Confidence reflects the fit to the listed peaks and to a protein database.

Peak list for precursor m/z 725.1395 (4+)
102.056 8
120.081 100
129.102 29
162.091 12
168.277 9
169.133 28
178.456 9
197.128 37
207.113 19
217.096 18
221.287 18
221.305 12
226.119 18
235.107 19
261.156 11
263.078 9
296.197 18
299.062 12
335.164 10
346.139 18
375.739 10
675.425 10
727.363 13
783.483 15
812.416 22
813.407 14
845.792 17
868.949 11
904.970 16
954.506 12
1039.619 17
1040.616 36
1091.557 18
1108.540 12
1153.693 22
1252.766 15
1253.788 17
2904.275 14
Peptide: FSEISADKLVALGLFSQHFNLATFNK (very likely, 90%)
Molecular formula: C135H205N33O38
Mass error: +5.7 ppm
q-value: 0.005
Protein: DNA (cytosine-5)-methyltransferase 3B (Dnmt3b, O88509)
Position in protein: 276-301
Taxon: Mus musculus
Order taken from the database: F1-S2, E3-A11, G13-L14, F15-Q17, F19-F24, N25-K26
Assigned peaks:
261.156: y2
954.506: y8
1091.557: y9
727.363: y12²⁺
812.416: y14²⁺
868.949: y15²⁺
235.107: b2
129.102: y1-H2O
217.096: b2-H2O
346.139: b3-H2O
207.113: a2
102.056: imm. E
120.081: imm. F

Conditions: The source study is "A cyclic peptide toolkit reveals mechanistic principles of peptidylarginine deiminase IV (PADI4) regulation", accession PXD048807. Sample species: Mus musculus. Experimental condition: strain: E14 mouse embryonic stem cells; material: cell lysate; genotype: stable expression of human PADI4; extract: cyclic peptide pull-down. The digestion used trypsin. Run on Q Exactive, fragmented with HCD.